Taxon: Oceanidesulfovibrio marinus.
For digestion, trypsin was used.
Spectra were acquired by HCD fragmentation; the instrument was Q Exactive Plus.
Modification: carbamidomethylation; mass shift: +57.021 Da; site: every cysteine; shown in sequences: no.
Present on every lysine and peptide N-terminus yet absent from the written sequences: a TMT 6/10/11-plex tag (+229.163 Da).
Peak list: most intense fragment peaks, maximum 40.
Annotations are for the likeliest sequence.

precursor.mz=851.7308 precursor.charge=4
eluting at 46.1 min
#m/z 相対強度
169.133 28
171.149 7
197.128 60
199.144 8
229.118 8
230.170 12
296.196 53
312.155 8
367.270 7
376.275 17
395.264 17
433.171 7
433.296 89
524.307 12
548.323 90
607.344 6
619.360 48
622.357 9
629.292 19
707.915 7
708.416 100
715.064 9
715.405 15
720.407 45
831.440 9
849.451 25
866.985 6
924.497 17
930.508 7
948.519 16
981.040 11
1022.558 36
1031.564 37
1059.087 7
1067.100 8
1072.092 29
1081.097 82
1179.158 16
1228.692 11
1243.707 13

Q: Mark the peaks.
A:
ion	m/z
int VP-CO	169.133
int VV-CO	171.149
int VP	197.128
int VV	199.144
int DL	229.118
intact tag	230.170
int VPV	296.196
y1	376.275
int VPVV	395.264
int PGYD	433.171
y2	433.296
int PVVVE	524.307
y3	548.323
y4	619.360
y10++	622.357
b9++	708.416
y5	720.407
y6-H2O	831.440
y6	849.451
b12++	866.985
b13++	924.497
b7	930.508
y7	948.519
b14++	981.040
b15-H2O++	1022.558
b15++	1031.564
b16-H2O++	1072.092
b16++	1081.097
b18++	1179.158
b19++	1228.692
y10	1243.707

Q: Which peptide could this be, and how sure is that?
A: VETGVSQQKPGYDLTVPVVVETADGK - 99%

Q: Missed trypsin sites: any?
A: Zero.

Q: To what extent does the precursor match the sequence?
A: The m/z calculates to 851.7286, so the error is +2.5 ppm.

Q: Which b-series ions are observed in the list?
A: b7, b9, b12, b13, b14, b15, b16, b18 and b19.

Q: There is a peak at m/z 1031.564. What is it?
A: m/z 1031.564, ion b15++, the first 15 residues (VETGVSQQKPGYDLT), charge 2+.